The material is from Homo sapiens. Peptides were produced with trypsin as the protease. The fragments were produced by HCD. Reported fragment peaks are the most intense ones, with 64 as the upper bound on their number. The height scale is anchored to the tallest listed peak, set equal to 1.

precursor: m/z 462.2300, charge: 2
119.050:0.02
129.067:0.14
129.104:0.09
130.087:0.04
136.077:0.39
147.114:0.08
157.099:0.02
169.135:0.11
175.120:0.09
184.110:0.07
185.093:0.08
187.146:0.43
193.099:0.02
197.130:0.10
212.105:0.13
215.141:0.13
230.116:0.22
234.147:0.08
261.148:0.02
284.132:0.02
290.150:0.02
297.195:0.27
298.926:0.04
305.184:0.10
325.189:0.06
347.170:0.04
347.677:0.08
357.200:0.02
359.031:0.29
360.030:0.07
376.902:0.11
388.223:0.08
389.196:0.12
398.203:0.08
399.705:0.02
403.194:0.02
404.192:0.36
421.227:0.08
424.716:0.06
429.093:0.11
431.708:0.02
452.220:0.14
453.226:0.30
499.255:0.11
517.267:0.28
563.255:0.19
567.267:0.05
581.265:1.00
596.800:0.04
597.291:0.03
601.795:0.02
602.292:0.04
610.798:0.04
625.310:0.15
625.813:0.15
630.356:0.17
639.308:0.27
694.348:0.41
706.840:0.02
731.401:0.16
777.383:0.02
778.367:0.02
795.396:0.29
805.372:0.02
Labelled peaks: 147.114 is y1 +K, 234.147 is y2 +S, 305.184 is y3 +A, 452.220 is y4 +M[+15.9949], 581.265 is y5 +E, 694.348 is y6 +I, 347.677 is y6^2, 795.396 is y7 +T, 398.203 is y7^2, 129.067 is b2 +GA, 230.116 is b3 +T, 129.104 is y1-H2O, 130.087 is y1-NH3, 388.223 is y4-CH4SO, 517.267 is y5-CH4SO, 563.255 is y5-H2O, 731.401 is y7-CH4SO, 777.383 is y7-H2O, 778.367 is y7-NH3, 389.196 is y7-H2O^2, 424.716 is y8-H2O^2, 212.105 is b3-H2O, 325.189 is b4-H2O, 453.226 is precursor-H2O^2, 187.146 is int(TI-CO), 197.130 is int(TI-H2O), 215.141 is int(TI)
Suggested sequence: GATIEM[+15.9949]ASK (confident)
Share of listed intensity explained: 59% | Taxon: Homo sapiens | Neutral mass: 922.445 Da | Order not shown by the fragments: G1-A2